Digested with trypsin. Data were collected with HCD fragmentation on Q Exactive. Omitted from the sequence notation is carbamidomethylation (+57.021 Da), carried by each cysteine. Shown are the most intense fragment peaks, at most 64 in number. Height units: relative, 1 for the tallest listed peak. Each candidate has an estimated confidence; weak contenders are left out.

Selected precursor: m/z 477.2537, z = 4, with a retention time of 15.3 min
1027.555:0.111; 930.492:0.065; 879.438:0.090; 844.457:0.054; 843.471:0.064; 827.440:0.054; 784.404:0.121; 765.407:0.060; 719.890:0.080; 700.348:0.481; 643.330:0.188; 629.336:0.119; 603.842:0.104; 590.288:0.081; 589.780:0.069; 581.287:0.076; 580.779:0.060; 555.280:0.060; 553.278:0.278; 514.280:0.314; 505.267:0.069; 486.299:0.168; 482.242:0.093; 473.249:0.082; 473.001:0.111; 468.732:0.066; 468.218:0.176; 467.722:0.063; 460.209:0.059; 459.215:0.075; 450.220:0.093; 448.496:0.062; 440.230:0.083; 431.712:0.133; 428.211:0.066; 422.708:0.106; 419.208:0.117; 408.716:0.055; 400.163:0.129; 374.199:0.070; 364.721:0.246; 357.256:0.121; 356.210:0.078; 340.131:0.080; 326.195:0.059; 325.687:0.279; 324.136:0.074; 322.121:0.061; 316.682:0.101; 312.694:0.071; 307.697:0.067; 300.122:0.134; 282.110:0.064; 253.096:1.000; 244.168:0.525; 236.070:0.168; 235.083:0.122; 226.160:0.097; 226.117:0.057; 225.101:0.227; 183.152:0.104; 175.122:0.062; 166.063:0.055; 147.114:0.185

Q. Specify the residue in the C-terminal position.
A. Residue: lysine (K).

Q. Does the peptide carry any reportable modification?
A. No.

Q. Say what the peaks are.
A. 147.114 [y1 +K]; 244.168 [y2 +P]; 357.256 [y3 +L]; 486.299 [y4 +E]; 307.697 [y5++ +K]; 364.721 [y6++ +N]; 843.471 [y7 +D]; 930.492 [y8 +S]; 1027.555 [y9 +P]; 514.280 [y9++]; 719.890 [y13++]; 827.440 [y15++ +SK]; 448.496 [y16++++ +H]; 253.096 [b2 +DH]; 340.131 [b3 +S]; 468.218 [b4 +K]; 765.407 [b7 +PIS]; 879.438 [b8 +N]; 440.230 [b8++]; 589.780 [b11++ +PSD]; 356.210 [y6-NH3++]; 505.267 [y9-H2O++]; 235.083 [b2-H2O]; 322.121 [b3-H2O]; 450.220 [b4-H2O]; 374.199 [b7-H2O++]; 431.712 [b8-NH3++]; 580.779 [b11-H2O++]; 225.101 [a2]; 473.001 [precursor-NH3++++]; 282.110 [internal-PSD-H2O]; 300.122 [internal-PSD]; 473.249 [precursor-NH3++++ 13C]

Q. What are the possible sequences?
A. DHSKPISNPSDNKELPK [very high]